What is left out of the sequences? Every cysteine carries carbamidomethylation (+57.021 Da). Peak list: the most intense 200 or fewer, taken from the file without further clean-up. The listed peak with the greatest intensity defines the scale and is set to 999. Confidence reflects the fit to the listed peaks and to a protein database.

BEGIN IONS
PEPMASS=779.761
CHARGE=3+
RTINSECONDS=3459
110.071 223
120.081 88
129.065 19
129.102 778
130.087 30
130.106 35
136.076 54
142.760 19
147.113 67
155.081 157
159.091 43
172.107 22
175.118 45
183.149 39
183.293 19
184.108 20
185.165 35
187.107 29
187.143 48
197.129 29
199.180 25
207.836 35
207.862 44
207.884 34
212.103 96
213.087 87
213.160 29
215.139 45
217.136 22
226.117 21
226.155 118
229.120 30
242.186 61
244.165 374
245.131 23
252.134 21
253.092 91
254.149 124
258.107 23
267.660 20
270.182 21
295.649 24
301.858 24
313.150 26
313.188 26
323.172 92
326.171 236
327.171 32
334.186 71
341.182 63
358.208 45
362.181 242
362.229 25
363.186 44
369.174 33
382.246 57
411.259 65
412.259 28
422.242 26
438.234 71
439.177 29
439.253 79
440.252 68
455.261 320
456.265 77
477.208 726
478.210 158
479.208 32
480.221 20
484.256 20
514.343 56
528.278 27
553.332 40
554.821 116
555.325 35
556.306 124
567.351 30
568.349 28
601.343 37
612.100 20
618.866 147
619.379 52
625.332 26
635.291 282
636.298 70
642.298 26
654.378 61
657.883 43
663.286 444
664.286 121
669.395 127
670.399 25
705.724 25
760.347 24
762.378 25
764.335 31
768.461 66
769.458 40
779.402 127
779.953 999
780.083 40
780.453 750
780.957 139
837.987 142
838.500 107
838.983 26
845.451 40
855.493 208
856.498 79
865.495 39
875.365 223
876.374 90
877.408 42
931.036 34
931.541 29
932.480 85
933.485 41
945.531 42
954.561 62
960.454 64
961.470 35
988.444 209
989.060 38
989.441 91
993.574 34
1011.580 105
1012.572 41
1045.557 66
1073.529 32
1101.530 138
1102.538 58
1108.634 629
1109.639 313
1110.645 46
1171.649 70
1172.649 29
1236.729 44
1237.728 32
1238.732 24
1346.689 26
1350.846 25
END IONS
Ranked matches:
1. [Gln->pyro-Glu]-QIHDWPDLIKPGVSVITPNPK 50%
2. [Gln->pyro-Glu]-QIHDWPDLLKPGVSVITPNPK 50%
The I/L forms fit the peaks equally well.
Observed mass: 2336.261 Da
Fragment assignments for the leading candidate: 110.071: H immonium, 129.102: y1-H2O, 130.087: y1-NH3, 130.106: y1-H2O+i, 147.113: y1, 155.081: internal PG, 159.091: W immonium, 184.108: internal PN-CO, 185.165: internal VI-CO, 187.107: internal VS, 187.143: internal IT-CO, 197.129: a2, 212.103: internal PN, 213.087: internal PD, 213.160: internal VI, 215.139: internal IT, 226.155: y2-H2O, 242.186: internal IK, 244.165: y2, 253.092: internal HD, 254.149: internal PGV, 313.150: internal TPN, 326.171: internal PDL, 327.171: internal PDL+i, 334.186: a3, 341.182: y3-NH3, 358.208: y3, 362.181: b3, 363.186: b3+i, 382.246: internal KPGV, 411.259: internal VITP, 412.259: internal VITP+i, 438.234: y4-NH3, 439.253: internal PDLI, 440.252: internal PGVSV, 455.261: y4, 456.265: y4+i, 477.208: b4, 478.210: b4+i, 553.332: internal PGVSVI, 554.821: y11^2, 555.325: y11^2+i, 556.306: y5, 567.351: internal PDLIK, 618.866: y12^2, 635.291: a5, 636.298: a5+i, 663.286: b5, 664.286: b5+i, 669.395: y6, 670.399: y6+i, 760.347: b6, 768.461: y7, 769.458: y7+i, 837.987: y16^2, 855.493: y8, 856.498: y8+i, 875.365: b7, 876.374: b7+i, 931.036: y17^2, 931.541: y17^2+i, 954.561: y9, 960.454: a8, 988.444: b8, 989.441: b8+i, 993.574: y10-H2O, 1011.580: y10, 1101.530: b9, 1102.538: b9+i, 1108.634: y11, 1109.639: y11+i, 1110.645: y11+2i, 1236.729: y12, 1237.728: y12+i, 1238.732: y12+2i

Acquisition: Protein cleavage by trypsin. Instrument: Q Exactive, HCD.